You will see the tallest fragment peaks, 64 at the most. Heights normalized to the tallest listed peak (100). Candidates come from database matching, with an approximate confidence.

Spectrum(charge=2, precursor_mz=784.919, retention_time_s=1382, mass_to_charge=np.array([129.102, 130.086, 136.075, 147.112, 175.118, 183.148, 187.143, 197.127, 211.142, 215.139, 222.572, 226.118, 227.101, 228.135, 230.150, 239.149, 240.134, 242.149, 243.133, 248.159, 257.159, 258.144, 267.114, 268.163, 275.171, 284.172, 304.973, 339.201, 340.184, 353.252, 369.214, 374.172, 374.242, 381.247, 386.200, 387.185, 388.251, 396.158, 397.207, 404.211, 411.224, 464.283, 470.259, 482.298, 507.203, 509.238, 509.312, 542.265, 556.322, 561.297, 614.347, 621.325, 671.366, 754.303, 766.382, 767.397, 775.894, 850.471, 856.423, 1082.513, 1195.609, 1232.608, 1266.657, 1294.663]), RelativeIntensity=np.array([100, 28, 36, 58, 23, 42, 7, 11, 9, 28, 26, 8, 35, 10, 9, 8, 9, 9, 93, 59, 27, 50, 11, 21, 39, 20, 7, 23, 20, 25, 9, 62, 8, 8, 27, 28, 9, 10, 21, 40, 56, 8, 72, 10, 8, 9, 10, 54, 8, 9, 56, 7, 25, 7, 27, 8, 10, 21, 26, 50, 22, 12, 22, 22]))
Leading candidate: RLQENQSPELVQK (90%)
Modified residues: none
Molecular formula: C66H113N21O23
Share of listed intensity explained: 26%
Protein match: Protein OS-9 (Os9, Q8K2C7)
Position in protein: 508-520
Precursor neutral mass: 1567.823 Da
Stretches of unproven order: R1-S7, P8-E9
Ion assignments: y1-H2O 129.102, y1-NH3 130.086, y1 147.112, y2-H2O 257.159, y2-NH3 258.144, y2 275.171, y3 374.242, b7 856.423, b9 1082.513, b10 1195.609, b11 1294.663

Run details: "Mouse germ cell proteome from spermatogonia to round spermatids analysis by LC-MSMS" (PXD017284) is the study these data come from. The sample was prepared from Mus musculus. Recorded for this sample: material: male germ cells; fraction: fraction 1. Protein digestion was performed with trypsin. The instrument was Q Exactive HF, and the fragmentation method was HCD.